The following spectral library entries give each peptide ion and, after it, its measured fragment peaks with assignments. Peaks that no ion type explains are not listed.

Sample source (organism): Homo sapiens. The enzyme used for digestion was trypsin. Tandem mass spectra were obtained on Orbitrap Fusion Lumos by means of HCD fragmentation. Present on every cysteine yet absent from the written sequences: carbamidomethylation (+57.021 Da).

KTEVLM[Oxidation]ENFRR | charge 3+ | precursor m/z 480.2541
175.119,96 y1+
212.139,19 b2-H2O+
296.669,33 y4++
330.166,30 internal TEV
458.921,155 p-CH4SO+++
474.249,79 p-H2O+++
474.579,228 p-NH3+++
491.251,53 y7++
508.786,124 y8-CH4SO++
540.784,93 y8++
573.307,356 y9-CH4SO++
575.306,18 y4-NH3+
592.332,23 y4+
596.301,31 y9-H2O++
605.306,318 y9++
623.831,1000 y10-CH4SO++
646.826,83 y10-H2O++
655.830,741 y10++
704.348,43 y5-NH3+
721.376,17 y5+
851.378,19 y6-NH3+
964.467,23 y7-NH3+
Confidence: 99%

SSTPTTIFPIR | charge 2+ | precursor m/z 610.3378
147.077,15 a2+
157.061,21 b2-H2O+
171.112,54 internal TP-CO
175.071,26 b2+
175.119,42 y1+
181.097,29 internal TP-H2O
199.108,76 internal TP
258.108,155 b3-H2O+
276.118,15 b3+
282.145,63 internal TPT-H2O
300.155,29 internal TPT
364.727,35 y6-H2O++
368.230,25 y3-NH3+
385.256,170 y3+
413.239,22 internal PTTI
415.250,21 y7-H2O++
463.777,34 y8-H2O++
472.782,536 y8++
514.301,506 y9-H2O++
523.306,104 y9++
532.324,389 y4+
645.409,251 y5+
728.442,18 y6-H2O+
746.456,421 y6+
829.490,22 y7-H2O+
847.504,308 y7+
926.545,40 y8-H2O+
944.556,1000 y8+
1045.602,47 y9+
Confidence: 99%

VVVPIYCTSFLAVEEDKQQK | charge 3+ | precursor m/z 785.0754
171.149,453 a2+
183.149,248 internal PI-CO
197.129,84 internal VP
199.144,1000 b2+
211.144,166 internal PI
298.213,118 b3+
374.208,79 internal PIY
403.230,61 y3+
531.325,137 y4+
534.238,54 internal PIYC
537.776,50 y9++
646.350,49 y5+
686.008,333 y17+++
686.342,777 y17+++ isotope
719.030,78 y18+++
719.366,170 y18+++ isotope
722.316,49 internal PIYCTS
761.892,51 y13++
762.393,55 y13++ isotope
775.397,102 y6+
841.908,105 y14++
842.409,176 y14++ isotope
886.430,61 y7-H2O+
904.438,266 y7+
914.442,47 y15-H2O++
923.438,509 y15++
923.939,685 y15++ isotope
979.981,126 y16++
1003.506,204 y8+
1028.507,595 y17++
1074.543,380 y9+
1078.041,122 y18++
1078.542,304 y18++ isotope
1187.625,190 y10+
1334.695,102 y11+
1421.729,114 y12+
1522.775,97 y13+
1682.804,84 y14+
1845.864,65 y15+
1846.875,93 y15+ isotope
Confidence: 99%